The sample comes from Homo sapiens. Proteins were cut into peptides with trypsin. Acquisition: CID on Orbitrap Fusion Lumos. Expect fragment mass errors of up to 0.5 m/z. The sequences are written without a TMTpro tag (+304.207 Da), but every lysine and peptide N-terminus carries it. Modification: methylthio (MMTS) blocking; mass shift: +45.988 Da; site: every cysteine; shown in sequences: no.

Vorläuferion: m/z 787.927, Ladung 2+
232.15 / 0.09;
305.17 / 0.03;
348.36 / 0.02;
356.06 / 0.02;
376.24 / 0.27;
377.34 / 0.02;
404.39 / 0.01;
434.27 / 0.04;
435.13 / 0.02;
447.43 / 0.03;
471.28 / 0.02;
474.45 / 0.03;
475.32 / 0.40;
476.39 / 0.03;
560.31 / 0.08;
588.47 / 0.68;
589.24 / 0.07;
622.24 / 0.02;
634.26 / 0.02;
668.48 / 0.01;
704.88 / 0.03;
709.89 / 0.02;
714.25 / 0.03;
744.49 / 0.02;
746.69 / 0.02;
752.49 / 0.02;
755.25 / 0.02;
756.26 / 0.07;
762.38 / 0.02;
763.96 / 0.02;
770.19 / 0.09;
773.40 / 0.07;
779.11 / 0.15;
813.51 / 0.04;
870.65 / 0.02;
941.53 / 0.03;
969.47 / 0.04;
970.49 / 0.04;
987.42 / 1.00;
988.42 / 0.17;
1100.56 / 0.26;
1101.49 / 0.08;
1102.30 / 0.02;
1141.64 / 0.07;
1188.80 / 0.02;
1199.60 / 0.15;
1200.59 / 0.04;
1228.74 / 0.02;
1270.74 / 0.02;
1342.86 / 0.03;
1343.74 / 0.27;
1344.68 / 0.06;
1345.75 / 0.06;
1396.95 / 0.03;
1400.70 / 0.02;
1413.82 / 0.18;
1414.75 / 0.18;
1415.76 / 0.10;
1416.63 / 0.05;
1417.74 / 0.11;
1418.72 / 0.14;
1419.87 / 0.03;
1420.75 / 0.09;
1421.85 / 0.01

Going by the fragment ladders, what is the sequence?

Since the precursor at m/z 787.927 has charge 2+, its neutral mass is 1573.839 Da.

y ions in order from the C-terminus, measured from water plus a proton (19.018):
y2 232.15: +213.13 = a gap consistent with G + R, or N + V
y4 434.27: +202.12 = a gap consistent with A + M, or D + S, or T + T
y? 762.38: +328.11 = an unresolved gap
y? 987.42: +225.04 = a gap consistent with P + Q
y? 1100.56: +113.14 = L/I
y? 1199.60: +99.04 = V
Step from the last y ion to MH+: 375.25 = A with the terminal +304.21

Reading from the N-terminal end, the b series starts at a proton (1.007):
b1 376.24: +375.23 = A with the terminal +304.21
b2 475.32: +99.08 = V
b3 588.47: +113.15 = L/I
b5 813.51: +225.04 = a gap consistent with P + Q
b6 870.65: +57.14 = G
b7 941.53: +70.88 = A
b9 1141.64: +200.11 = a gap consistent with A + E, or L/I + S, or T + V
b10 1228.74: +87.10 = S
b11 1343.74: +115.00 = D
b12 1400.70: +56.96 = G
Delta mass, final b ion to full peptide (MH+ minus water): 156.14 = R

What the steps support is AVL[225.04 Da]GA[200.11 Da]SDGR; they leave the rest open. L stands for leucine or isoleucine, which have the same mass.

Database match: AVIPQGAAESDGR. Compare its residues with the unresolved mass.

PQ accounts for the 225.04 gap (calc. 225.111).
AE accounts for the 200.11 gap (calc. 200.080).
The peptide's calculated mass is 1573.838 Da.

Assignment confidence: firm
Marked peaks: {"y10+": 987.42, "b3+": 588.47, "b2+": 475.32, "b11+": 1343.74, "b1+": 376.24, "y11+": 1100.56, "y10+ 13C": 988.42, "y12+": 1199.60, "p-H2O++": 779.11, "y2+": 232.15, "a3+": 560.31, "y11+ 13C": 1101.49, "b9+": 1141.64, "b11+ 13C": 1344.68, "y4+": 434.27, "y10-NH3+": 970.49, "y12+ 13C": 1200.59, "b5+": 813.51, "y10-H2O+": 969.47, "a2+": 447.43, "b7+": 941.53, "b2+ 13C": 476.39, "b12+": 1400.70, "y8+": 762.38, "a1+": 348.36, "b6+": 870.65, "b10+": 1228.74, "y4+ 13C": 435.13, "b1+ 13C": 377.34}